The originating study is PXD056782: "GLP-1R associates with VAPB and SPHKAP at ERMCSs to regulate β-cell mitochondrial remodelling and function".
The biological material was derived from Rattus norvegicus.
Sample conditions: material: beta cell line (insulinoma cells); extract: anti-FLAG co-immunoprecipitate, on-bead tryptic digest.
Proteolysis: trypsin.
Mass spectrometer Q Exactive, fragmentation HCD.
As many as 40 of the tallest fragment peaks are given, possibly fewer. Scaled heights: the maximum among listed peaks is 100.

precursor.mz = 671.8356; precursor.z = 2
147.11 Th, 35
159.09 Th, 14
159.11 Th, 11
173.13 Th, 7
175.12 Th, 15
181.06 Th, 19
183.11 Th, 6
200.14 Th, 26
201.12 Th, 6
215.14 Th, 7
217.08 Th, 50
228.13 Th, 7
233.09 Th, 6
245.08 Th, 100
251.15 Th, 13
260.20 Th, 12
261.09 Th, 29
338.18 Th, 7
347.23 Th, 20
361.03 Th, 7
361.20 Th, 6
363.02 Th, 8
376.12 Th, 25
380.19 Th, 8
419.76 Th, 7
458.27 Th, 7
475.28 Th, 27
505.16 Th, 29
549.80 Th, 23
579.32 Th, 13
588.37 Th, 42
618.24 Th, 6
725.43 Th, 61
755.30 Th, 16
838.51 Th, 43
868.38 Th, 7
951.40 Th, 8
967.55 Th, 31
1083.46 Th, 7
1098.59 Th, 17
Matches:
1. DEMEIHLQSLK (prob. 99%)
Formula: C57H95N15O20S
Error: -2.4 ppm
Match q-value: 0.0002
Source protein: Golgin A3 (Golga3, D3ZLD5)
Residues: 926-936
Protein's organism: Rattus norvegicus
Peak identities: 147.11 = y1 | 173.13 = int. SL-CO | 183.11 = int. SL-H2O | 201.12 = int. SL | 217.08 = a2 | 233.09 = int. EM-CO | 245.08 = b2 | 251.15 = int. IH | 260.20 = y2 | 261.09 = int. EM | 347.23 = y3 | 376.12 = b3 | 380.19 = int. EIH | 419.76 = y7(2+) | 458.27 = y4-NH3 | 475.28 = y4 | 505.16 = b4 | 549.80 = y9(2+) | 588.37 = y5 | 618.24 = b5 | 725.43 = y6 | 755.30 = b6 | 838.51 = y7 | 868.38 = b7 | 967.55 = y8 | 1083.46 = b9 | 1098.59 = y9